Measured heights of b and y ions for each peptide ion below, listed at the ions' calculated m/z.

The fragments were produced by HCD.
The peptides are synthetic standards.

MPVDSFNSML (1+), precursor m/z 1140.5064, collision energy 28
229.1005 21 b(2)
328.1689 48 b(3)
443.1959 82 b(4)
530.2279 65 b(5)
677.2963 55 b(6)
791.3392 85 b(7)
813.3447 17 y(7)
878.3713 100 b(8)

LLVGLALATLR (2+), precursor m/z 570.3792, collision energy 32
175.1190 6 y(1)
227.1754 79 b(2)
287.1896 1 y(5)^2+
288.2030 2 y(2)
326.2438 4 b(3)
379.2502 1 y(7)^2+
383.2653 9 b(4)
389.2507 7 y(3)
457.2951 2 y(9)^2+
460.2878 21 y(4)
496.3493 2 b(5)
513.8372 1 y(10)^2+
567.3865 3 b(6)
573.3719 33 y(5)
644.4090 57 y(6)
680.4705 1 b(7)
757.4930 17 y(7)
814.5145 100 y(8)
913.5829 88 y(9)
1026.6670 5 y(10)

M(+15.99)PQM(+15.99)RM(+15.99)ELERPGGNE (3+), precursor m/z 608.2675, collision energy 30
148.0604 59 y(1)
245.0954 28 b(2)
262.1034 10 y(2)
338.6489 9 b(5)^2+
373.1540 14 b(3)
412.1666 8 b(6)^2+
436.2170 2 y(8)^2+
473.1991 29 y(5)
476.6879 20 b(7)^2+
533.2299 17 b(8)^2+
597.7512 2 b(9)^2+
629.3002 21 y(6)
652.3066 27 y(11)^2+
675.8018 8 b(10)^2+
725.8243 60 y(12)^2+
752.8389 15 b(12)^2+
758.3428 88 y(7)
781.3496 26 b(13)^2+
789.8536 51 y(13)^2+
838.3711 100 b(14)^2+
838.3799 100 y(14)^2+
871.4268 23 y(8)
1000.4694 8 y(9)